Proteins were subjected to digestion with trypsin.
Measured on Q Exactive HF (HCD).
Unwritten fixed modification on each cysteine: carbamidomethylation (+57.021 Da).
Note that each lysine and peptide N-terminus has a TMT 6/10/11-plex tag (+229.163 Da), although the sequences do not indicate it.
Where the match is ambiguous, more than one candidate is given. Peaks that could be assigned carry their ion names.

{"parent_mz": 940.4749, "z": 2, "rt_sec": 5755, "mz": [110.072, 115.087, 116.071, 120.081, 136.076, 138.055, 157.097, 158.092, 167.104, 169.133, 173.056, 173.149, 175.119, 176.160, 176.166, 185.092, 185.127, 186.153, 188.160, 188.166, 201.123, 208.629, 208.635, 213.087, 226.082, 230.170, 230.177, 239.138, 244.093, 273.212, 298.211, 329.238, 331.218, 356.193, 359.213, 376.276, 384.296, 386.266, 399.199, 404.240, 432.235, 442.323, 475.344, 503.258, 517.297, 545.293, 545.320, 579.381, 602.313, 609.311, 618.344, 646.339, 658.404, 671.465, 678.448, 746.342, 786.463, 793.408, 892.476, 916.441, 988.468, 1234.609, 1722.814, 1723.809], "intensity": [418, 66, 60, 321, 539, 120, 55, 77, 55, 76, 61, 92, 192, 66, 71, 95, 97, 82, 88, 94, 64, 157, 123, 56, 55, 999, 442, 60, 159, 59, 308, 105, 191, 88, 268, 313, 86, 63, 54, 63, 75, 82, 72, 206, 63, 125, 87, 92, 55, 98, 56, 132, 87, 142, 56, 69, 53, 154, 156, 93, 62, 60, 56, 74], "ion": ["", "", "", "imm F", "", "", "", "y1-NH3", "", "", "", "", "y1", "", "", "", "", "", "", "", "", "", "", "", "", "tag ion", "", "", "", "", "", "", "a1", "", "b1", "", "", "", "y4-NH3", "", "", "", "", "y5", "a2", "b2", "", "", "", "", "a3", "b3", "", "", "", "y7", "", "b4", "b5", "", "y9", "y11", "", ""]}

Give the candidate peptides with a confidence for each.
EWTFVIENESPSGR (99%)

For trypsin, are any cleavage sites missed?
The peptide contains none.

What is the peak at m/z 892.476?
Peak at m/z 892.476, assigned b5: the first 5 residues (EWTFV), charge 1+.

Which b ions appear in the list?
b1, b2, b3, b4 and b5.